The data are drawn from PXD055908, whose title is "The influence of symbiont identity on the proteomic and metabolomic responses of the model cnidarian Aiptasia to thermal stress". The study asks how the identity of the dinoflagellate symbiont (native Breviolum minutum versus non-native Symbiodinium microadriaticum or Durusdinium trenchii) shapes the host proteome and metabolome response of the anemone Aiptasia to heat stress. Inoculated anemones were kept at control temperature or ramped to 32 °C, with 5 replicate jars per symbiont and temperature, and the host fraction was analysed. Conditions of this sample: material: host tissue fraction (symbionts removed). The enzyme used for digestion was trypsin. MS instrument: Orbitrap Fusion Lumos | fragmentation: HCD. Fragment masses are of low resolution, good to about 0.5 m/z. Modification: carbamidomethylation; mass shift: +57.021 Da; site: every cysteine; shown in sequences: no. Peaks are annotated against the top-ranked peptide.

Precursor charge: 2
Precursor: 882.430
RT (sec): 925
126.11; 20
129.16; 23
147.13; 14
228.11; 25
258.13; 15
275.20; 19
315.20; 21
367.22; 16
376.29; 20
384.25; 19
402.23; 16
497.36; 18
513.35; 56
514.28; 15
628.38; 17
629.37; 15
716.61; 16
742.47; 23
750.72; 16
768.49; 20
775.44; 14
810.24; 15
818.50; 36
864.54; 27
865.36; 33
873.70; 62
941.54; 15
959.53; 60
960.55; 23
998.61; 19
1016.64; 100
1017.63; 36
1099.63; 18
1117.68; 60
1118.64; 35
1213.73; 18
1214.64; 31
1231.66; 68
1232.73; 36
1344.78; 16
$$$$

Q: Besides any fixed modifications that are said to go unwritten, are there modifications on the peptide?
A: Nope.

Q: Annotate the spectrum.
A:
* 129.16 = y(1)-18
* 147.13 = y(1)
* 228.11 = b(3)-18
* 258.13 = y(2)-17
* 275.20 = y(2)
* 315.20 = b(4)-18
* 376.29 = y(3)
* 402.23 = b(5)-18
* 513.35 = y(4)
* 514.28 = y(4) iso1
* 628.38 = y(5)
* 716.61 = y(13)(2+)
* 775.44 = y(6)
* 873.70 = precursor-18(2+)
* 941.54 = y(8)-18
* 959.53 = y(8)
* 960.55 = y(8) iso1
* 998.61 = y(9)-18
* 1016.64 = y(9)
* 1017.63 = y(9) iso1
* 1099.63 = y(10)-18
* 1117.68 = y(10)
* 1118.64 = y(10) iso1
* 1213.73 = y(11)-18
* 1214.64 = y(11)-17
* 1231.66 = y(11)
* 1232.73 = y(11) iso1
* 1344.78 = y(12)

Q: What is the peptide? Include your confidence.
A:
* GSTSSLNTGPSFDHTKK, 99%